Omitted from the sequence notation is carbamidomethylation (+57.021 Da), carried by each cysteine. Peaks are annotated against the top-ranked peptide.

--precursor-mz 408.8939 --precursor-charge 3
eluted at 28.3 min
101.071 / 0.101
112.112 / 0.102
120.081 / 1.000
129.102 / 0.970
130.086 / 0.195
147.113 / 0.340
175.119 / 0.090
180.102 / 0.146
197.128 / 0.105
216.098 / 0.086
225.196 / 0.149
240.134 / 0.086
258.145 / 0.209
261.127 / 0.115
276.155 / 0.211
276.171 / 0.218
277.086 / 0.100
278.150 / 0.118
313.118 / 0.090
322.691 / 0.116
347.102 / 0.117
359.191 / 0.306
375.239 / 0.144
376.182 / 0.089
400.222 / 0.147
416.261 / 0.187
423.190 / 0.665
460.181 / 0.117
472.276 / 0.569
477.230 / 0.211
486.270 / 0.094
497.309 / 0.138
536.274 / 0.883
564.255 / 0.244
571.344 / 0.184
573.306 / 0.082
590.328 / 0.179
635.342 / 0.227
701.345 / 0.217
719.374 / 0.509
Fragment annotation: imm. Q at 101.071, imm. F at 120.081, y1-18 at 129.102, y1-17 at 130.086, y1 at 147.113, internal-SQ at 216.098, y2-18 at 258.145, internal-IM(ox) at 261.127, y2 at 276.155, b2 at 276.171, internal-M(ox)E at 277.086, y3-64 at 359.191, b3 at 375.239, y3 at 423.190, y4-64 at 472.276, y4 at 536.274, y5-64 at 571.344, b5-17 at 573.306, b5 at 590.328, y5 at 635.342
Top hit: FKVSQVIM(ox)EK 99%
Modified residues: oxidation on M8
Chemical formula: C55H93N13O16S
Mass error: +1.2 ppm
Share of listed intensity explained: 69%
Neutral mass: 1223.660 Da
Stretches of unproven order: F1-K2, S4-Q5

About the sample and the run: Biological source: Homo sapiens. Recorded for this sample: material: right atrium biopsy; clinical group: mitral valve regurgitation; fraction: 11. Digestion protease: trypsin. MS instrument: Q Exactive | fragmentation: HCD.